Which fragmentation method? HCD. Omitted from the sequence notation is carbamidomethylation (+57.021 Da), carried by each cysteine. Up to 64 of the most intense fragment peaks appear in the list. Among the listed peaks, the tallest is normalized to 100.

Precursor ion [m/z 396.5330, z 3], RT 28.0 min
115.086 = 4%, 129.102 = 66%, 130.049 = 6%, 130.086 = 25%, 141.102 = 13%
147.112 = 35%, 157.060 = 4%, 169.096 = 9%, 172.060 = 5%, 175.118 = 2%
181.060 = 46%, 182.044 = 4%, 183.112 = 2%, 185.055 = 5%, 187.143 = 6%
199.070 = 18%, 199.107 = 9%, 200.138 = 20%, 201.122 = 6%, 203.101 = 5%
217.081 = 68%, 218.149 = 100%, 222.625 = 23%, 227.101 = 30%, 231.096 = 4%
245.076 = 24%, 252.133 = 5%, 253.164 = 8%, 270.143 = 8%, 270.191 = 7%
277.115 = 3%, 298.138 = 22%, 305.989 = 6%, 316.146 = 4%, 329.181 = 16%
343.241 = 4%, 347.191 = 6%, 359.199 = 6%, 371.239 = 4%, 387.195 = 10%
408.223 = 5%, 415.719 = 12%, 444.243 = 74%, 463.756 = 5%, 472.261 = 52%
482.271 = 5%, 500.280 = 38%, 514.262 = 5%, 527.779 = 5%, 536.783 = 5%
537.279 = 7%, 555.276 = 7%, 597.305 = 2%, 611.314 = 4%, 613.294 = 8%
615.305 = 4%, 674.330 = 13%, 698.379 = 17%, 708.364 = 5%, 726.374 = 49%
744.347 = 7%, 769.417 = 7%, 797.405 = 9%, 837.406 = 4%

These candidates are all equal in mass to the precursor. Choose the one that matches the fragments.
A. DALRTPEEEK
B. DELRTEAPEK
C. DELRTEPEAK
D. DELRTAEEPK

Candidate C. The b and y ions that match come to 4 for A, 11 for B, 13 for C and 8 for D.

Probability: 99%
Fragment ions: {"129.102": "y1-H2O", "130.086": "y1-NH3", "147.112": "y1", "199.107": "internal EP-CO", "200.138": "y2-H2O", "201.122": "y2-NH3", "203.101": "internal TE-CO", "217.081": "a2", "218.149": "y2", "222.625": "y4^2", "227.101": "internal EP", "231.096": "internal TE", "245.076": "b2", "270.191": "internal LR", "298.138": "internal PEA", "329.181": "y3-H2O", "347.191": "y3", "371.239": "internal LRT", "387.195": "internal RTE", "415.719": "y7^2", "444.243": "y4", "472.261": "y8^2", "500.280": "internal ELRT", "514.262": "b4", "527.779": "y9-H2O^2", "536.783": "y9^2", "555.276": "y5-H2O", "615.305": "b5", "674.330": "y6", "744.347": "b6"}